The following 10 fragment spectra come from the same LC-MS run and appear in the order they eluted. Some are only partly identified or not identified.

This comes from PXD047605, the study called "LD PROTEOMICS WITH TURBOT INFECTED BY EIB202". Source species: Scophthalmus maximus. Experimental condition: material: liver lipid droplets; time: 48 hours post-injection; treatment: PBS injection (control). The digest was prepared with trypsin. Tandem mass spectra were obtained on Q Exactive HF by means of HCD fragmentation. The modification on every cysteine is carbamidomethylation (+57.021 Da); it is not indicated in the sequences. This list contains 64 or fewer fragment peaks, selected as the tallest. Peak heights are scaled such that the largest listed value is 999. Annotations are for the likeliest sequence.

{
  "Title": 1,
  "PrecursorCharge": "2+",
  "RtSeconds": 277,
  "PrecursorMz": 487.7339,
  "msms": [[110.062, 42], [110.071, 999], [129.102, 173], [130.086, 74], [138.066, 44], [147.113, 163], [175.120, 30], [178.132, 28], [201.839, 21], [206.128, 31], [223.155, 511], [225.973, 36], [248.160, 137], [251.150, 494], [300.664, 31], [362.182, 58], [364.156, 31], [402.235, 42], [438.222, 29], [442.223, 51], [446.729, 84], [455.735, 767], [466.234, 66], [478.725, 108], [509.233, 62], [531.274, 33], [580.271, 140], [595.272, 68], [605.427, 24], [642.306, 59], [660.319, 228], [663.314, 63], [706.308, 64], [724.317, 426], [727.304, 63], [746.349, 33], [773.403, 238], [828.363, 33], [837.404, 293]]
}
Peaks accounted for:
* 147.11 = y1 +K
* 248.16 = y2 +T
* 466.23 = y4 +AM[+15.9949]
* 595.27 = y5 +E
* 724.32 = y6 +E
* 837.40 = y7 +L
* 251.15 = b2 +HL
* 509.23 = b4 +EE
* 580.27 = b5 +A
* 727.30 = b6 +M[+15.9949]
* 364.16 = b6++
* 828.36 = b7 +T
* 129.10 = y1-H2O
* 130.09 = y1-NH3
* 402.24 = y4-CH4SO
* 531.27 = y5-CH4SO
* 660.32 = y6-CH4SO
* 706.31 = y6-H2O
* 773.40 = y7-CH4SO
* 362.18 = b3-H2O
* 223.16 = a2
* 455.74 = precursor-CH4SO++
* 478.73 = precursor-H2O++
* 110.07 = imm H
Sequence: HLEEAM[+15.9949]TK
Posterior probability: 99%
Other possibilities: nothing close
Calculated mass: 973.4539 Da | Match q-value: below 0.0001 | Residues the ladder does not order: none

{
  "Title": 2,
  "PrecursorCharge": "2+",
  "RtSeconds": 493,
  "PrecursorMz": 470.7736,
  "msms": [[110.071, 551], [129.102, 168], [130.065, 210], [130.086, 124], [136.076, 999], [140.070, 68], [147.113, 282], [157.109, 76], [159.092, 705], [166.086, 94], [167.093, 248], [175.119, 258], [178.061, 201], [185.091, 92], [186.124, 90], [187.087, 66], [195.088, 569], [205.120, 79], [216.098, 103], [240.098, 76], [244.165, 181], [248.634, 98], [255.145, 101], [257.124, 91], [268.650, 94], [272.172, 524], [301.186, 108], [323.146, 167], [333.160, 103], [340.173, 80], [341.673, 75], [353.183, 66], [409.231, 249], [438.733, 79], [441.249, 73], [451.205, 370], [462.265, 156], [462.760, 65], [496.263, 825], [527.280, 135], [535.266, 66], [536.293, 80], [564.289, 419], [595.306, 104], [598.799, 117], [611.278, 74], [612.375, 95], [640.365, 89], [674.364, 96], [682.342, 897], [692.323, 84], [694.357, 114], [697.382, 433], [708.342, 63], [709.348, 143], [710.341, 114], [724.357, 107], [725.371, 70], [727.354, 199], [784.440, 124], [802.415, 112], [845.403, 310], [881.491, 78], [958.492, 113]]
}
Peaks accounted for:
* 147.11 = y1 +K
* 244.17 = y2 +P
* 301.19 = y3 +G
* 784.44 = y7
* 527.28 = b4
* 640.37 = b5 +L
* 697.38 = b6 +G
* 129.10 = y1-H2O
* 130.09 = y1-NH3
* 462.27 = precursor-NH3++
Sequence: RPICLGPK
Posterior probability: 60%
Other possibilities: RPICIGPK - 30%
Mass alone cannot separate the I and L versions.

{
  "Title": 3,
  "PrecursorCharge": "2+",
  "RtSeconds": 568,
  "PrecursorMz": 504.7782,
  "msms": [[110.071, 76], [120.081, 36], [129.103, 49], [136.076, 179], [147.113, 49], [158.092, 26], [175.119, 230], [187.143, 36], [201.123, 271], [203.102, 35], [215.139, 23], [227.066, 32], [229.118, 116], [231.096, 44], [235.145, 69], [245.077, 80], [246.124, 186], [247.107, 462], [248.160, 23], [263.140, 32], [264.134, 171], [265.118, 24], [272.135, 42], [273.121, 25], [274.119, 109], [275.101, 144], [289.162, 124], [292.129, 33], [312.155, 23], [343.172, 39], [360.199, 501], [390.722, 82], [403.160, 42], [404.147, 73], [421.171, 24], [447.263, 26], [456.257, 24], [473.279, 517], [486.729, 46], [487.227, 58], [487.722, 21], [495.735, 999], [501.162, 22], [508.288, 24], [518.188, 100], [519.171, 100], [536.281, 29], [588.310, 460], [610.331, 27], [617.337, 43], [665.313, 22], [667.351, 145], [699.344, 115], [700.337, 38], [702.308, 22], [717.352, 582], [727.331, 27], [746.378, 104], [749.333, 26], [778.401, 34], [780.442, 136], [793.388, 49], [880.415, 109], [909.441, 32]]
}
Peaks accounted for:
* 147.11 = y1 +K
* 248.16 = y2 +T
* 610.33 = y5 +HPQ
* 667.35 = y6 +G
* 780.44 = y7 +L
* 390.72 = y7++
* 447.26 = y8++ +L
* 229.12 = b2 +DL
* 536.28 = b5 +LGH
* 129.10 = y1-H2O
* 201.12 = a2
* 508.29 = a5
* 110.07 = imm H
Sequence: DLLGHPQTK
Posterior probability: 99%
Other possibilities: nothing close
Calculated mass: 1007.5400 Da | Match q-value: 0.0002 | Residues the ladder does not order: P6-Q7

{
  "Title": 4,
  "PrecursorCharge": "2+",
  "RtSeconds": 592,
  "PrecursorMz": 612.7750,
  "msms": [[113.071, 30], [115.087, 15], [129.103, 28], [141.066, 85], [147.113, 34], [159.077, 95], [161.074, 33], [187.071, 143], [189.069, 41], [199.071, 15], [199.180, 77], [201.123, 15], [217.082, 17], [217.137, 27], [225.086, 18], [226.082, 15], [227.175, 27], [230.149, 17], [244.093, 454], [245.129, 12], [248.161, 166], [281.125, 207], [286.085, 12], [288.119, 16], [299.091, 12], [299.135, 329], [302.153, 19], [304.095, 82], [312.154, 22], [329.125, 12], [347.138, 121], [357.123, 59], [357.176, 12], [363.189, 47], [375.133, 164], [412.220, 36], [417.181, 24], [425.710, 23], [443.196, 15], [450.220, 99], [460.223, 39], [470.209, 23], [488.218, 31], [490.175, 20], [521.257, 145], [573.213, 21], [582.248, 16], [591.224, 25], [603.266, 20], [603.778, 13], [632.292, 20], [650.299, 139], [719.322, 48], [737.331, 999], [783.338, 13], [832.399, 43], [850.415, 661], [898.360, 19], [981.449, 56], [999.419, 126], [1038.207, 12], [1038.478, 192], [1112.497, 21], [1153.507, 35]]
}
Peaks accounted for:
* 147.11 = y1 +K
* 248.16 = y2 +T
* 363.19 = y3 +D
* 450.22 = y4 +S
* 521.26 = y5 +A
* 650.30 = y6 +E
* 737.33 = y7 +S
* 850.42 = y8 +I
* 425.71 = y8++
* 981.45 = y9 +M
* 1038.48 = y10 +G
* 1153.51 = y11 +D
* 187.07 = b2 +AD
* 244.09 = b3 +G
* 375.13 = b4 +M
* 488.22 = b5 +I
* 129.10 = y1-H2O
* 230.15 = y2-H2O
* 632.29 = y6-H2O
* 719.32 = y7-H2O
* 832.40 = y8-H2O
* 226.08 = b3-H2O
* 357.12 = b4-H2O
* 470.21 = b5-H2O
* 159.08 = a2
* 347.14 = a4
* 460.22 = a5
* 161.07 = internal GM-CO
* 189.07 = internal GM
* 199.07 = internal SE-H2O
* 201.12 = internal IS
* 217.08 = internal SE
* 288.12 = internal SEA
* 302.15 = internal GMI
* 304.10 = internal DGM
* 417.18 = internal DGMI
Sequence: ADGMISEASDTK
Posterior probability: 99%
Other possibilities: nothing close
Calculated mass: 1223.5340 Da | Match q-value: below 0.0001 | Residues the ladder does not order: none

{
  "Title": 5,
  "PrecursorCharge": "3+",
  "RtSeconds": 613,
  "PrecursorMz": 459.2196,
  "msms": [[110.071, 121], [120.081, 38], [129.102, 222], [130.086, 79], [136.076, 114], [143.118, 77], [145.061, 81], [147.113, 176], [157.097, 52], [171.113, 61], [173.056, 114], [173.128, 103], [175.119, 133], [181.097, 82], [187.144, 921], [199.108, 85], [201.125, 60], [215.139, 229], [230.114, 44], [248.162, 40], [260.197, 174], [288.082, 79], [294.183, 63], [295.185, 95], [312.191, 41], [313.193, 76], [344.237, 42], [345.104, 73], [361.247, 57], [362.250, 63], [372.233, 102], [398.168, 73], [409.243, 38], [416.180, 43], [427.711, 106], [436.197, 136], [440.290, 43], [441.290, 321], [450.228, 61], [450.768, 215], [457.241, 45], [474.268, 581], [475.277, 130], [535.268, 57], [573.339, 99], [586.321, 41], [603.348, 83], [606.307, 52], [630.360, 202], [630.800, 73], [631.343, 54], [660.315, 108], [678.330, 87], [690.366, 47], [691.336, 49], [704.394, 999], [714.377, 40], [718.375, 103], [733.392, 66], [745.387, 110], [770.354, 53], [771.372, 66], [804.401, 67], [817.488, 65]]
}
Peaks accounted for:
* 175.12 = y1 +R
* 436.20 = y3 +CT
* 535.27 = y4 +V
* 606.31 = y5 +A
* 770.35 = b7
* 110.07 = imm H
* 136.08 = imm Y
Sequence: SVHYPGEAVCTR
Posterior probability: 90%
Other possibilities: nothing close
Calculated mass: 1374.6350 Da | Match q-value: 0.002 | From protein: glutamine--fructose-6-phosphate transaminase (isomerizing) (gfpt1, A0A2U9BSG3) | Residues the ladder does not order: S1-E7, C10-T11

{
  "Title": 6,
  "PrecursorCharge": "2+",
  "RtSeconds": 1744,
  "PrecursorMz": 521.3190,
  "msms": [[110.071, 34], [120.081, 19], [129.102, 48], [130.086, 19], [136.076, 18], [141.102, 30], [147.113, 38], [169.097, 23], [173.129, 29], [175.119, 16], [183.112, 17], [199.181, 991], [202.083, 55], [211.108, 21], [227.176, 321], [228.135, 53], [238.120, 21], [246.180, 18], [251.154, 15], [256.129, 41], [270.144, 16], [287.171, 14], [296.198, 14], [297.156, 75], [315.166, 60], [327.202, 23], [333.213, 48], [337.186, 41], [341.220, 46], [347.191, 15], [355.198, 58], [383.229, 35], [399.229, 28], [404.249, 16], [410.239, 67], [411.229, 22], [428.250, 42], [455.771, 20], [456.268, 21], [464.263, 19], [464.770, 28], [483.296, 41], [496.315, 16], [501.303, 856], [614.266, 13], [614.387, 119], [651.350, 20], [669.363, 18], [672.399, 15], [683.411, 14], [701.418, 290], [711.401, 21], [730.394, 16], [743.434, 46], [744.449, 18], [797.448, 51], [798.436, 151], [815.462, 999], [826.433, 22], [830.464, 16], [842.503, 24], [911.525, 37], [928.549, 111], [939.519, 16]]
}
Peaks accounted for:
* 147.11 = y1 +K
* 246.18 = y2 +V
* 333.21 = y3 +S
* 404.25 = y4 +A
* 501.30 = y5 +P
* 251.15 = y5++
* 614.39 = y6 +I
* 701.42 = y7 +S
* 815.46 = y8 +N
* 928.55 = y9 +L
* 227.18 = b2 +LL
* 341.22 = b3 +N
* 428.25 = b4 +S
* 129.10 = y1-H2O
* 130.09 = y1-NH3
* 483.30 = y5-H2O
* 683.41 = y7-H2O
* 797.45 = y8-H2O
* 798.44 = y8-NH3
* 399.23 = y8-H2O++
* 911.53 = y9-NH3
* 455.77 = y9-H2O++
* 456.27 = y9-NH3++
* 410.24 = b4-H2O
* 199.18 = a2
* 141.10 = internal PA-CO
* 169.10 = internal PA
* 202.08 = internal NS
* 228.14 = internal LN
* 238.12 = internal PAS-H2O
* 256.13 = internal PAS
* 297.16 = internal LNS-H2O
* 315.17 = internal LNS
* 355.20 = internal PASV
Sequence: LLNSIPASVK
Posterior probability: 99%
Other possibilities: nothing close
Calculated mass: 1040.6230 Da | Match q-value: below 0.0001 | Residues the ladder does not order: none

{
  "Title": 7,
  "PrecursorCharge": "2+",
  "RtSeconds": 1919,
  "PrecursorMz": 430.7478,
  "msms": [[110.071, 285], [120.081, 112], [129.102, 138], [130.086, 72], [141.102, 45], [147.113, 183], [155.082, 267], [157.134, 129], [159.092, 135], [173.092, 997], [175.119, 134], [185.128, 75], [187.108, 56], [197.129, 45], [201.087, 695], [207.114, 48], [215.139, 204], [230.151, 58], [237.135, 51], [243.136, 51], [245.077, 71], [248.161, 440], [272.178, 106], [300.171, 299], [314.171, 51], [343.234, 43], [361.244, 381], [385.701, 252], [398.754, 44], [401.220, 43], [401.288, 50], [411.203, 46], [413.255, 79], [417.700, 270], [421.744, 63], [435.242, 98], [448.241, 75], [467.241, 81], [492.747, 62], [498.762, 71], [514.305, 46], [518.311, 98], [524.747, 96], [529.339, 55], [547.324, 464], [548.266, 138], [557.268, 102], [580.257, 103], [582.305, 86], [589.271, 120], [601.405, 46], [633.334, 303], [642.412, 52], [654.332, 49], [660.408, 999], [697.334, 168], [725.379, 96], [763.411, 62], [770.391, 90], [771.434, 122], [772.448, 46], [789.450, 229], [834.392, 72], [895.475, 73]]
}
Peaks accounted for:
* 147.11 = y1 +K
* 248.16 = y2 +T
* 361.24 = y3 +L
* 547.32 = y4 +W
* 660.41 = y5 +L
* 789.45 = y6 +E
* 201.09 = b2 +AE
* 314.17 = b3 +L
* 129.10 = y1-H2O
* 130.09 = y1-NH3
* 230.15 = y2-H2O
* 343.23 = y3-H2O
* 771.43 = y6-H2O
* 173.09 = a2
* 421.74 = precursor-H2O++
* 197.13 = internal LT-H2O
* 215.14 = internal LT
* 243.14 = internal EL
* 272.18 = internal LW-CO
* 300.17 = internal LW
* 401.22 = internal WLT
* 413.26 = internal LWL
* 514.31 = internal LWLT
* 159.09 = imm W
Sequence: AELWLTK
Posterior probability: 99%
Other possibilities: nothing close
Calculated mass: 859.4804 Da | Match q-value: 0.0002 | Residues the ladder does not order: none

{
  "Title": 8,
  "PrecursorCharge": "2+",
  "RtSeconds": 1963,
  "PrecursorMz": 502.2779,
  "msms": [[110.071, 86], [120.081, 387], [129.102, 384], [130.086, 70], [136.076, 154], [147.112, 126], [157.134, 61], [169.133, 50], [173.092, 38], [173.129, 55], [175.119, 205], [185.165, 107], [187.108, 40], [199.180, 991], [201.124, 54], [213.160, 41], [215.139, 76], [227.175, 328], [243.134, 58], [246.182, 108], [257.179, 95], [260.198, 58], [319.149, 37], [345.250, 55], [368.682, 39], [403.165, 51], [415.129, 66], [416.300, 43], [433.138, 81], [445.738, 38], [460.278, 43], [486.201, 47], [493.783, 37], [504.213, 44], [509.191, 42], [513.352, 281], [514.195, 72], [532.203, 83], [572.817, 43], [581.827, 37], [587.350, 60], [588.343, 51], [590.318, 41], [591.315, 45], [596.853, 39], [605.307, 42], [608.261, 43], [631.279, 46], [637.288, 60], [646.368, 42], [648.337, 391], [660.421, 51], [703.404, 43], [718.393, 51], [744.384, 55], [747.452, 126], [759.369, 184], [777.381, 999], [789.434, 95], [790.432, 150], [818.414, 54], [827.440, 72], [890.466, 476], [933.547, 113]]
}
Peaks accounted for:
* 147.11 = y1 +K
* 246.18 = y2 +V
* 345.25 = y3 +V
* 460.28 = y4 +D
* 591.32 = y5 +M
* 648.34 = y6 +G
* 777.38 = y7 +E
* 890.47 = y8 +L
* 445.74 = y8++
* 227.18 = b2 +IL
* 129.10 = y1-H2O
* 130.09 = y1-NH3
* 759.37 = y7-H2O
* 199.18 = a2
* 215.14 = internal LE-CO
* 243.13 = internal LE
* 403.17 = internal GMDV
* 433.14 = internal EGMD
Sequence: ILEGMDVVK
Posterior probability: 99%
Other possibilities: nothing close
Calculated mass: 1002.5420 Da | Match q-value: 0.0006 | Residues the ladder does not order: none
Further peaks fit a co-eluting peptide: IIKPCNHVLSVSFPIKR (4+, m/z 502.79): y1 175.12, y3 416.30, y4 513.35, y5 660.42, y6 747.45, y8 933.55

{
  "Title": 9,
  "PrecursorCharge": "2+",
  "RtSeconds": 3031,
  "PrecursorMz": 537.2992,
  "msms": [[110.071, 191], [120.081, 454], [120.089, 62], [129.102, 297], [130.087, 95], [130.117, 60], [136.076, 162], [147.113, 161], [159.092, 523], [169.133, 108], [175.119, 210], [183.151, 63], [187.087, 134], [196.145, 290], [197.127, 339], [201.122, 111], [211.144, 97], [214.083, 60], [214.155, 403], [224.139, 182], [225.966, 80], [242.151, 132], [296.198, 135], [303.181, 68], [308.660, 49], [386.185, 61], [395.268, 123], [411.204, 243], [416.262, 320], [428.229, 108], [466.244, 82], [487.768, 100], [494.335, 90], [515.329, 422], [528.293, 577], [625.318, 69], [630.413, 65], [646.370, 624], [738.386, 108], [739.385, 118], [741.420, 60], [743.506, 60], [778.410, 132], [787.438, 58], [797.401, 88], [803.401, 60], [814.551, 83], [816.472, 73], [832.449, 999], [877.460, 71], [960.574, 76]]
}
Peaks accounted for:
* 175.12 = y1 +R
* 303.18 = y2 +Q
* 416.26 = y3 +L
* 515.33 = y4 +V
* 646.37 = y5 +M
* 832.45 = y6 +W
* 242.15 = b2 +QL
* 428.23 = b3 +W
* 224.14 = b2-H2O
* 411.20 = b3-NH3
* 214.16 = a2
* 528.29 = precursor-H2O++
* 159.09 = imm W
Sequence: QLWMVLQR
Posterior probability: 99%
Other possibilities: nothing close
Calculated mass: 1072.5852 Da | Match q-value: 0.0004 | From protein: Exocyst complex component 3 (exoc3, A0A8D3E4G4) | Residues the ladder does not order: Q1-L2

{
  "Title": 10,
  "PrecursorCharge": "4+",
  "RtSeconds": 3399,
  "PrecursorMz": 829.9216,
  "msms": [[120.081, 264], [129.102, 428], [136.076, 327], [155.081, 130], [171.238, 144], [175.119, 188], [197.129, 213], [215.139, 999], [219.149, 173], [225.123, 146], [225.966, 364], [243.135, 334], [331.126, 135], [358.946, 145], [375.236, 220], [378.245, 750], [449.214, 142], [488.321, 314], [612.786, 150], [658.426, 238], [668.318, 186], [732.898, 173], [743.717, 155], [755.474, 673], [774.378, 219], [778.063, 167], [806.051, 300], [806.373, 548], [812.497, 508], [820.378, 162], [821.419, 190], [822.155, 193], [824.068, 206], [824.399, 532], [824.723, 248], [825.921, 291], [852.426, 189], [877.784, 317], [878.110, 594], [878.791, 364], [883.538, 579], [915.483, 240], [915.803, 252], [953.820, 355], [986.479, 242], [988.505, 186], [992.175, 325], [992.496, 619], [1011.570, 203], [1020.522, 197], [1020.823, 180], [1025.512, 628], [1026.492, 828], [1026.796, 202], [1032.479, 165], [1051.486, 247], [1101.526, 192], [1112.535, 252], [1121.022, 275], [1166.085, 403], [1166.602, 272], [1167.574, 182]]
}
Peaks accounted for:
* 175.12 = y1 +R
* 375.24 = y3 +LS
* 488.32 = y4 +I
* 658.43 = y6 +GL
* 755.47 = y7 +P
* 378.25 = y7++
* 812.50 = y8 +G
* 883.54 = y9 +A
* 1166.09 = y20++
* 877.78 = y23+++ +GDK
* 915.48 = y24+++ +L
* 1025.51 = y27+++ +TDN
* 243.14 = b2 +EL
* 986.48 = b9
* 225.12 = b2-H2O
* 668.32 = b6-H2O
* 1051.49 = b18-H2O++
* 215.14 = a2
* 331.13 = internal TDN
* 120.08 = imm F
Sequence: ELTDNLGDKPNVICHFHEWQAGPGLILSR
Posterior probability: 90%
Other possibilities: nothing close
Calculated mass: 3315.6459 Da | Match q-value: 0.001 | Residues the ladder does not order: E1-L2, T3-N5, G7-K9, P10-Q20, G24-L25, L27-S28